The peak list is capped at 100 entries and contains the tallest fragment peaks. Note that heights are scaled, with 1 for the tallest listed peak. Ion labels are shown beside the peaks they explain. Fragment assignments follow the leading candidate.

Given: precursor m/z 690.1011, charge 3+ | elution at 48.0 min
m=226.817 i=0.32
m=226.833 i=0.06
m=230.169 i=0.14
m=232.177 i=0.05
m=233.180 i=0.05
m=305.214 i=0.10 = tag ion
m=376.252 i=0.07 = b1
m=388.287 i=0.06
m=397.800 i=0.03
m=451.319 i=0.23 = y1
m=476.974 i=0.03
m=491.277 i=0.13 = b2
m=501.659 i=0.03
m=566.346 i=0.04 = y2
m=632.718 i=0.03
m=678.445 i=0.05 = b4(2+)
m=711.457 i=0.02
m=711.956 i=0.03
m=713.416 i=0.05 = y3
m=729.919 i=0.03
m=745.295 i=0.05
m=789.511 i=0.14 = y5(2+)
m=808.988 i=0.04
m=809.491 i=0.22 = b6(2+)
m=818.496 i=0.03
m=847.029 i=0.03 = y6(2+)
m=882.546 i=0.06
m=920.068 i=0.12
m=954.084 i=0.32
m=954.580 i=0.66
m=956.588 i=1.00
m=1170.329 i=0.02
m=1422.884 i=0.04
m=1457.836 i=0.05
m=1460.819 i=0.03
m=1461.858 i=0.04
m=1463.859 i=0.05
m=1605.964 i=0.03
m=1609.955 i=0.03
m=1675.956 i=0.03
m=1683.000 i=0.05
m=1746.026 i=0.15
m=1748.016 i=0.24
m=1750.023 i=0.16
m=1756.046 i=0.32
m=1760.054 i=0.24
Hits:
1. (+304.21)-ADK(+304.21)K(+304.21)FDK(+304.21), 0.99
Mods: a TMTpro tag on the N-terminus, a TMTpro tag on K3, a TMTpro tag on K4 and a TMTpro tag on K7
Chemical formula: C70[13C]28H162N14[15N]8O24
Calculated mass: 2067.2835 Da
Share of listed intensity explained: 19%
Bond coverage: 5 of 6
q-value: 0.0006
Source protein: Uncharacterized protein (Bd1970, Q6MLN7)
Measured neutral mass: 2067.281 Da

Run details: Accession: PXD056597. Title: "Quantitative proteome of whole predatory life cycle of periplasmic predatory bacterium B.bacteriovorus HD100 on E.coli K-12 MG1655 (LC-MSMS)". Organism: Bdellovibrio bacteriovorus HD100. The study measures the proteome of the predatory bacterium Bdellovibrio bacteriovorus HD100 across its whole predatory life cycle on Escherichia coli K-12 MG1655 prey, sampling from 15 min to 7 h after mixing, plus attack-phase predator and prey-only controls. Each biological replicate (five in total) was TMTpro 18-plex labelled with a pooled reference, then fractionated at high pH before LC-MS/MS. The peptides result from digestion with trypsin. Measured on Orbitrap Fusion Lumos.